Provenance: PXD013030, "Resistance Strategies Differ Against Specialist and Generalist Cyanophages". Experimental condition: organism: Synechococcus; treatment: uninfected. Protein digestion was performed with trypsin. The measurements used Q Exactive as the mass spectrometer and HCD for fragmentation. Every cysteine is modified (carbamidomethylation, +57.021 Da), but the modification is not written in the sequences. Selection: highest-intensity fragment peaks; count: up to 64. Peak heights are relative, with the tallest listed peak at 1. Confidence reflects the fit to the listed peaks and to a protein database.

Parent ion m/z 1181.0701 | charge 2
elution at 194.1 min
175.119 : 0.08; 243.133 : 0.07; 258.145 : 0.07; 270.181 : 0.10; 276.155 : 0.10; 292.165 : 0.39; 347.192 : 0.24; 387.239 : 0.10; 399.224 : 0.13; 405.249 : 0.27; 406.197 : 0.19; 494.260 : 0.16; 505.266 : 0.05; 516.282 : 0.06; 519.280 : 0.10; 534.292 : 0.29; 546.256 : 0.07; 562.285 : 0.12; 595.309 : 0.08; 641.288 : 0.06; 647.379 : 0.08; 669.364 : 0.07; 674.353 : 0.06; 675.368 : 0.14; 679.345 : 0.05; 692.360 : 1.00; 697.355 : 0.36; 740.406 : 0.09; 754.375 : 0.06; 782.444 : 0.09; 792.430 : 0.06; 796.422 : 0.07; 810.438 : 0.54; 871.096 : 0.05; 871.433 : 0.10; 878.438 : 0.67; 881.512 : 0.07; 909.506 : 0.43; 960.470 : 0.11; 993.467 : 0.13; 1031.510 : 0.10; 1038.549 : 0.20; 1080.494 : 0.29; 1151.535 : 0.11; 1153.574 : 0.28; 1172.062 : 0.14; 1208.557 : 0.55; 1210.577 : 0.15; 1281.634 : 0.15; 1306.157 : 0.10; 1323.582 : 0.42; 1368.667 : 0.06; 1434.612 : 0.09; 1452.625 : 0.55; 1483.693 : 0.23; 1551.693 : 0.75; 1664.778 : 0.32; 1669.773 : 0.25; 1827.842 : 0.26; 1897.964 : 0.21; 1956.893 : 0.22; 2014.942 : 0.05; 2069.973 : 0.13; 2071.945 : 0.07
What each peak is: {"243.133": "int(IE)", "258.145": "y2-18", "276.155": "y2", "292.165": "b2", "347.192": "y3", "387.239": "b3-18", "405.249": "b3", "406.197": "int(IEY)", "494.260": "y4", "505.266": "int(EYIV)", "516.282": "b4-18", "519.280": "int(IEYI)", "534.292": "b4", "546.256": "int(PTFAE)", "595.309": "y5", "669.364": "a5", "674.353": "y6-18", "679.345": "b5-18", "692.360": "y6", "697.355": "b5", "782.444": "a6", "792.430": "b6-18", "810.438": "b6", "878.438": "y7", "881.512": "a7", "909.506": "b7", "993.467": "y8", "1038.549": "b8", "1080.494": "y9", "1151.535": "y10", "1153.574": "b9", "1172.062": "parent-18^2+", "1208.557": "y11", "1281.634": "b11", "1323.582": "y12", "1368.667": "b12", "1434.612": "y13-18", "1452.625": "y13", "1483.693": "b13", "1551.693": "y14", "1664.778": "y15", "1669.773": "b14", "1827.842": "y16", "1956.893": "y17", "2014.942": "b17", "2069.973": "y18"}
Candidate: YKIEYIVEDGASDWPTFAEK
Match confidence: 99%
Close rivals: none close
Modifications: none
Calculated monoisotopic mass: 2360.1212 Da
Precursor mass error: +1.9 ppm
Intensity explained: 86%
Cleavages seen: 17 of 19
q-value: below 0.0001